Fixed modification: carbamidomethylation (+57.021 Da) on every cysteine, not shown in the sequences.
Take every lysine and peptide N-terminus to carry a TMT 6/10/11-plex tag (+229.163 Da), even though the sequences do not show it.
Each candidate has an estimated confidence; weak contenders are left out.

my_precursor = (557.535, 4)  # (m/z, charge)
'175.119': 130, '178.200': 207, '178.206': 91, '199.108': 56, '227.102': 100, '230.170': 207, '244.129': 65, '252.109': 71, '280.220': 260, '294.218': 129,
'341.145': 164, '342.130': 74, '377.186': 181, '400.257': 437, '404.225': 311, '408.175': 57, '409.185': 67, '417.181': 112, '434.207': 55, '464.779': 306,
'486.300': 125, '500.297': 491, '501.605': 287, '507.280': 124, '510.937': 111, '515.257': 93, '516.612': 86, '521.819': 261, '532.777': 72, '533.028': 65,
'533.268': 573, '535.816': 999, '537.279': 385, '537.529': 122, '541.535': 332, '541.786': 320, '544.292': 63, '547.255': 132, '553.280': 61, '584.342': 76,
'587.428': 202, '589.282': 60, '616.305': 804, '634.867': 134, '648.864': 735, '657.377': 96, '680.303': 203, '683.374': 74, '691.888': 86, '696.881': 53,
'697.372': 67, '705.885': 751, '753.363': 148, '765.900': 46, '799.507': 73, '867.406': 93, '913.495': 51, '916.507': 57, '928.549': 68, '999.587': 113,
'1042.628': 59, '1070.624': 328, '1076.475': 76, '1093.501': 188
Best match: KPDEAAPENHM[Oxidation]EGTAR
Chance of being right: 99%
Other contenders: none close
Mods: oxidation on M11; Source protein: Zinc fingers and homeoboxes protein 2 (Zhx2, Q8C0C0); Residues the ladder does not order: P2-D3, G13-A15
Annotation: 175.12 [y1], 199.11 [PE-28 internal], 227.10 [PE internal], 230.17 [whole tag], 252.11 [NH internal], 294.22 [b1^2], 341.15 [PEN internal], 342.13 [PDE internal], 377.19 [y7-64^2], 400.26 [b3^2], 404.23 [y4], 409.19 [y7^2], 464.78 [b4^2], 500.30 [b5^2], 515.26 [y5-18], 516.61 [b10^3], 533.27 [y5], 535.82 [b6^2], 541.54 [p-64^4], 541.79 [p-64^4 isotope], 553.28 [p-17^4], 584.34 [b7^2], 587.43 [b1], 616.31 [y6-64], 648.86 [b8^2], 680.30 [y6], 696.88 [b9-18^2], 697.37 [b9-17^2], 705.89 [b9^2], 753.36 [y7-64], 765.90 [b10-17^2], 799.51 [b3], 867.41 [y8-64], 928.55 [b4], 999.59 [b5], 1042.63 [a6], 1070.62 [b6], 1093.50 [y10-64]

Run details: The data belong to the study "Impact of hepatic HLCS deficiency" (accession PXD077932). The analysed material came from Mus musculus. Sample details: run type: fraction series; material: liver; genotype: Hlcs floxed; time: 24 h fasted; tmt mix: eGFP-injected control and iCre-injected Hlcs liver knockout; fraction: 17. Digestion was done with trypsin. Spectra from Orbitrap Fusion Lumos, fragmentation method HCD.